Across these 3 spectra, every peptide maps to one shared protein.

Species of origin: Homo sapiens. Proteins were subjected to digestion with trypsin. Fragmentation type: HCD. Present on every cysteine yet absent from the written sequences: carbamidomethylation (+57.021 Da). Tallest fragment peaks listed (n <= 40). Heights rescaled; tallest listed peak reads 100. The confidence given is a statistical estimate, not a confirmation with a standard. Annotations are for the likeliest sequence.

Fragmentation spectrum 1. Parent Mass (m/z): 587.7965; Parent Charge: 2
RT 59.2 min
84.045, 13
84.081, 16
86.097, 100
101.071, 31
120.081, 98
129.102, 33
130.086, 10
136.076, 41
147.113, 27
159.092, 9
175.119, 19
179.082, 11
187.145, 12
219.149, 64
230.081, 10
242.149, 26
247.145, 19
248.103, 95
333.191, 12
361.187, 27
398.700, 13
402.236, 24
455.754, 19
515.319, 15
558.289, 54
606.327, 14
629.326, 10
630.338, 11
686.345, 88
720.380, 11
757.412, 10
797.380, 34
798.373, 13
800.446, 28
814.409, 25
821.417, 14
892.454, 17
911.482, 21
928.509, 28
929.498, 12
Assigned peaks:
y1: 147.113
y6: 558.289
y7: 629.326
y8: 686.345
y9: 814.409
b2: 248.103
b3: 361.187
y1-H2O: 129.102
y1-NH3: 130.086
y9-NH3: 797.380
y9-H2O^2+: 398.700
a3: 333.191
internal LQ: 242.149
E-H2O immonium: 84.045
K-NH3 immonium: 84.081
L/I immonium: 86.097
Q immonium: 101.071
F immonium: 120.081
First choice: [Carbamyl]-GFLQGAPAGGEK
ID confidence: 0.99

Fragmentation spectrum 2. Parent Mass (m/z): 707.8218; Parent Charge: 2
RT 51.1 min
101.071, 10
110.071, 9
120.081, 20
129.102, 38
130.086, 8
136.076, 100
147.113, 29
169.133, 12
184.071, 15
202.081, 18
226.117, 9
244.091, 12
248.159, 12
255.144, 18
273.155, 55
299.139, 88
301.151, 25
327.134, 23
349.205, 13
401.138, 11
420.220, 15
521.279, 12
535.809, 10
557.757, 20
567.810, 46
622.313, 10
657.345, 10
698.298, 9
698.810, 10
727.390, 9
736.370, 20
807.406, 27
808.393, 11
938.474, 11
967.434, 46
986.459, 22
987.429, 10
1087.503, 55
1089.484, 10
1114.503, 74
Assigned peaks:
y1: 147.113
y2: 248.159
y3: 349.205
y5: 622.313
y6: 736.370
y7: 807.406
y8: 967.434
y9: 1114.503
y9^2+: 557.757
b3: 202.081
b4: 301.151
y1-H2O: 129.102
y1-NH3: 130.086
b3-H2O: 184.071
a4: 273.155
precursor-H2O^2+: 698.810
F immonium: 120.081
First choice: GSGVFCANCLTTK
ID confidence: 0.90

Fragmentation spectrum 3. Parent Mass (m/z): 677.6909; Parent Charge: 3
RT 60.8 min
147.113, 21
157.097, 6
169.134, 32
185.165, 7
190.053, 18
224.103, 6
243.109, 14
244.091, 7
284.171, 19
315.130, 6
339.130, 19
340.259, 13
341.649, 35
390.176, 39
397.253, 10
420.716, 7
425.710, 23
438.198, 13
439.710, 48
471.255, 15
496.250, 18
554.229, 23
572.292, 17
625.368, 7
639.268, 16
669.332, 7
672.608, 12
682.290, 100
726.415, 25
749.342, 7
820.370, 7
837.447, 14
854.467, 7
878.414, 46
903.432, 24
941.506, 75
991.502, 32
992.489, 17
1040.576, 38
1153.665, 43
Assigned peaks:
y1: 147.113
y2: 284.171
y3: 397.253
y5: 625.368
y6: 726.415
y7: 854.467
y8: 941.506
y8^2+: 471.255
y9: 1040.576
y10: 1153.665
b5: 554.229
b6: 682.290
b6^2+: 341.649
b7^2+: 390.176
b8: 878.414
b8^2+: 439.710
b9: 991.502
b9^2+: 496.250
y7-NH3: 837.447
First choice: [Carbamyl]-SHSAQQPVLVSQTLDIHK
ID confidence: 0.99

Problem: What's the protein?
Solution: Zinc finger transcription factor Trps1 (TRPS1, Q9UHF7).

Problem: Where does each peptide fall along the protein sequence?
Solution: GFLQGAPAGGEK (851-862), GSGVFCANCLTTK (891-903), SHSAQQPVLVSQTLDIHK (1013-1030).

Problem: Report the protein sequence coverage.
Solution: Sequence coverage: 43/1281 residues, 3%.